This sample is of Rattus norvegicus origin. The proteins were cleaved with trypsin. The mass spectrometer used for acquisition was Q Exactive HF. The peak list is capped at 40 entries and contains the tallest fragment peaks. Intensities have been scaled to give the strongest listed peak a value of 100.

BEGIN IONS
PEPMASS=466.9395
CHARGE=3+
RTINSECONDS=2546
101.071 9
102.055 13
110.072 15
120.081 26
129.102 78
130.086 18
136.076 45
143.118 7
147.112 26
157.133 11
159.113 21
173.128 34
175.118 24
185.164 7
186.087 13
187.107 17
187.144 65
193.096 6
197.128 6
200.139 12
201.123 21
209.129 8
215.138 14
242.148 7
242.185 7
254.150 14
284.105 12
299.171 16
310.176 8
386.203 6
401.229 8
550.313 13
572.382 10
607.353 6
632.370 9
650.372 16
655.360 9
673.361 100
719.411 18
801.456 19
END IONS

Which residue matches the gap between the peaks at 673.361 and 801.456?
The gap comes to 128.095. The residue that fits is lysine (K), residue mass 128.095.

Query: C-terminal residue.
Arginine (R)

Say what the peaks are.
* 175.118 = y1
* 673.361 = y6
* 801.456 = y7
* 401.229 = y7²⁺
* 550.313 = y10²⁺
* 650.372 = y12²⁺
* 187.107 = b2
* 159.113 = a2
* 299.171 = int. LAN
* 386.203 = int. SLAN

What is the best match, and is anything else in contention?
VSLANLKPSLNSR
Confidence: 0.99

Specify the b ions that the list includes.
b2.

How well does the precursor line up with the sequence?
Using the theoretical m/z of 466.9403, one obtains an error of -1.7 ppm.

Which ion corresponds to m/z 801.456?
Ion: y7. m/z: 801.456. Corresponds to the last 7 residues (KPSLNSR), charge 1+.